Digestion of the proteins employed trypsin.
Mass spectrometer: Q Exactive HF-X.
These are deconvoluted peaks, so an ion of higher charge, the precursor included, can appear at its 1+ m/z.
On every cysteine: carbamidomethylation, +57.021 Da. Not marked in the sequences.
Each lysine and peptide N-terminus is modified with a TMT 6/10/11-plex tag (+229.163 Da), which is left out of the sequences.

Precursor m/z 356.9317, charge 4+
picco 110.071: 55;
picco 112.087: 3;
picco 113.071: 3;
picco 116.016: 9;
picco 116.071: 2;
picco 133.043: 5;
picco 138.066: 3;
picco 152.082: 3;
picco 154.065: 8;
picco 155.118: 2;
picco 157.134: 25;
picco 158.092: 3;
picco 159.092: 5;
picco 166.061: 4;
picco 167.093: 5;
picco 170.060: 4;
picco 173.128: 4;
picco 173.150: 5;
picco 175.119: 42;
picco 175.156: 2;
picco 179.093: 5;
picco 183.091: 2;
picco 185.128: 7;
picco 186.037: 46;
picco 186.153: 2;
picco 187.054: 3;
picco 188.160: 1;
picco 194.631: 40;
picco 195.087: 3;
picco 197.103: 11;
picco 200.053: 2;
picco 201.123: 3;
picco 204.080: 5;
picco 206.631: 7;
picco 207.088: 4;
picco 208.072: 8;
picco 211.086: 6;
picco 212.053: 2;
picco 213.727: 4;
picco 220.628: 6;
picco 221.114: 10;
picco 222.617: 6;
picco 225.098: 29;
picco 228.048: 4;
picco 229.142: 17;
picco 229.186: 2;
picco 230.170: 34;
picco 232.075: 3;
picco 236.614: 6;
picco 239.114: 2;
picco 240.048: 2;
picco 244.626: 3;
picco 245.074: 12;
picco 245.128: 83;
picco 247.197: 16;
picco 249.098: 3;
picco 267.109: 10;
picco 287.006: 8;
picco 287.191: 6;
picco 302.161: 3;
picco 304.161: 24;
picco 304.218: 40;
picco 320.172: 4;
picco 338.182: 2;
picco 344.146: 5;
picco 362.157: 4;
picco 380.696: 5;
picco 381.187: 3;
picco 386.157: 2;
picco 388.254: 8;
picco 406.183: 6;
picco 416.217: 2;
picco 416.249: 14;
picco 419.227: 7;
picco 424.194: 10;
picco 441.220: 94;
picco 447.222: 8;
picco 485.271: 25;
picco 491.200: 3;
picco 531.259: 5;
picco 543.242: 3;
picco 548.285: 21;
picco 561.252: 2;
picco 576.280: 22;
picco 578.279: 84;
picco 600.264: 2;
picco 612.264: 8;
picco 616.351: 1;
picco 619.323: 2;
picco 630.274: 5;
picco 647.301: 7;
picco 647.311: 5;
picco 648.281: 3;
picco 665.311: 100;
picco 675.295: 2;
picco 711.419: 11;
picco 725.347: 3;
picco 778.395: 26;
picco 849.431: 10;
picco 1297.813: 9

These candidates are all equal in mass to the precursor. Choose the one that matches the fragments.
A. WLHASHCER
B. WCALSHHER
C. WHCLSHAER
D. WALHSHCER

Selected: B, WCALSHHER. The matched b and y ions number 3 for A, 11 for B, 3 for C and 3 for D.

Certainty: 0.99
Peak assignments: y1 175.119, y2 304.161, y3 441.220, y3 2+ 221.114, y4 578.279, y5 665.311, y6 778.395, y7 849.431, b1 416.249, b2 576.280, b3 647.311, y1-NH3 158.092, y3-NH3 424.194, y4-NH3 561.252, y5-H2O 647.301, y5-NH3 648.281, y6-H2O 2+ 380.696, y6-NH3 2+ 381.187, y7-H2O 2+ 416.217, a1 388.254, a2 548.285, a3 619.323, int AL-CO 157.134, int LS-CO 173.128, int AL 185.128, int SH-CO 197.103, int LS 201.123, int CA-CO 204.080, int SH-H2O 207.088, int SH 225.098, int CA 232.075, int HE-CO 239.114, int HE-H2O 249.098, int HE 267.109, int LSH-H2O 320.172, int LSH 338.182, int SHH-H2O 344.146, int SHH 362.157, int SHHE 491.200, immonium H 110.071, immonium R-NH3 112.087, immonium C(cam) 133.043, immonium W 159.092, whole tag 230.170